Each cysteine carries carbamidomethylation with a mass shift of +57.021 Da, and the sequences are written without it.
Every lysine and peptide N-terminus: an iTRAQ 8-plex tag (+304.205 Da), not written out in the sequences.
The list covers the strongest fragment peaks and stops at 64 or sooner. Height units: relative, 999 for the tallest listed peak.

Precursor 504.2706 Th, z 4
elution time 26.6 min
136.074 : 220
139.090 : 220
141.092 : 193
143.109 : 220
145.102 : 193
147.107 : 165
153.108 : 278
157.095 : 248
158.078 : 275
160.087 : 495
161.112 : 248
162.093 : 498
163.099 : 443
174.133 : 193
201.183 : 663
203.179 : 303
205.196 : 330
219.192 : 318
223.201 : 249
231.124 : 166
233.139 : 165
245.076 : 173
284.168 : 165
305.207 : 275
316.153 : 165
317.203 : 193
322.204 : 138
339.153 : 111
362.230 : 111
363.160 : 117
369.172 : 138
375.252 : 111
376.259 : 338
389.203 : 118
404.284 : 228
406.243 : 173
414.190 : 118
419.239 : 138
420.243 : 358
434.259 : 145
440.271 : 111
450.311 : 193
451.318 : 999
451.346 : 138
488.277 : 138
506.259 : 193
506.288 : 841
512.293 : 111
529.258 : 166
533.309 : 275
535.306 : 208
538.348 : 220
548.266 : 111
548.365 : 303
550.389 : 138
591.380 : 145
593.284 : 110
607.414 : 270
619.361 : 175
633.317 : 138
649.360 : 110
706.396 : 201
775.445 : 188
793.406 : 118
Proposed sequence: SNLSSLDEQEGVK, probability 0.98
Modified residues: only the fixed ones
Chemical formula: C71[13C]14H144N22[15N]2O31
Monoisotopic mass: 2013.0840 Da
Mass error: -15.2 ppm
Matched intensity: 19%
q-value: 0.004
Taxon: Felis catus
Order taken from the database: S1-N2, S5-E10
Annotated peaks: 451.318 y1; 488.277 b2-H2O; 506.288 b2; 550.389 y2; 591.380 a3; 607.414 y3; 619.361 b3; 706.396 b4

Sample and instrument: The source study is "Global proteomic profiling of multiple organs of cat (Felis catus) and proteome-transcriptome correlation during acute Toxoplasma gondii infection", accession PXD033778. organism=Felis catus. Sample conditions: time: 7 days post-infection. Enzyme: trypsin. The instrument was TripleTOF 5600.